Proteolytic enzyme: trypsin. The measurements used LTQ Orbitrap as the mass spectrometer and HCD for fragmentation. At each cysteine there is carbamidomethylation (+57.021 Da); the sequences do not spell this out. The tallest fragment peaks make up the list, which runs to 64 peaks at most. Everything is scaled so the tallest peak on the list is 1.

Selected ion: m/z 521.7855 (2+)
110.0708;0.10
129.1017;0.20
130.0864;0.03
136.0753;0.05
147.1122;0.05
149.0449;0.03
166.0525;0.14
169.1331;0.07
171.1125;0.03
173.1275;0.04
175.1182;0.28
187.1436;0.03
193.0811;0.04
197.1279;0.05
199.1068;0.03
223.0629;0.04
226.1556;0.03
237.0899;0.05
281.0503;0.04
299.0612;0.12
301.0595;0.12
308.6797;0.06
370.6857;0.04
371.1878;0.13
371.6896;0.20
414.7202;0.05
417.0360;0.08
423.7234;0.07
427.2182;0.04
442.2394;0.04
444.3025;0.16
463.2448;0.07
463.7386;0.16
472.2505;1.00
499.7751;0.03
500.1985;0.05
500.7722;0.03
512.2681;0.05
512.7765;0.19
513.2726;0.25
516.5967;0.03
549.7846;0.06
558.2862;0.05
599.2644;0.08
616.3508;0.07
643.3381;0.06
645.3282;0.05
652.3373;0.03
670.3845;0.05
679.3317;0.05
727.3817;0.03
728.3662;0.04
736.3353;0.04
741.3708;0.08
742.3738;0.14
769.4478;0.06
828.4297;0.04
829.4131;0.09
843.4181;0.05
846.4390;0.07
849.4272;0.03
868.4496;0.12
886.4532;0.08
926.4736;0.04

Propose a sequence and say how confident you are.
VPTEGDLRR (high)

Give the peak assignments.
y1 at 175.12; y3 at 444.30; y5 at 616.35; y5 2+ at 308.68; y7 at 846.44; y7 2+ at 423.72; y8 2+ at 472.25; b2 at 197.13; b4 at 427.22; b6 at 599.26; b8 at 868.45; y6-H2O at 727.38; y6-NH3 at 728.37; y7-H2O at 828.43; y7-NH3 at 829.41; y7-H2O 2+ at 414.72; y8-NH3 at 926.47; y8-H2O 2+ at 463.24; y8-NH3 2+ at 463.74; a2 at 169.13; precursor-H2O 2+ at 512.78; precursor-NH3 2+ at 513.27; int(PT-CO) at 171.11; int(PT) at 199.11; int(GDLR) at 442.24; int(PTEGD) at 500.20

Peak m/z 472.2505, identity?
The peak at m/z 472.2505 belongs to y8 2+, i.e. the last 8 residues (PTEGDLRR), charge 2+.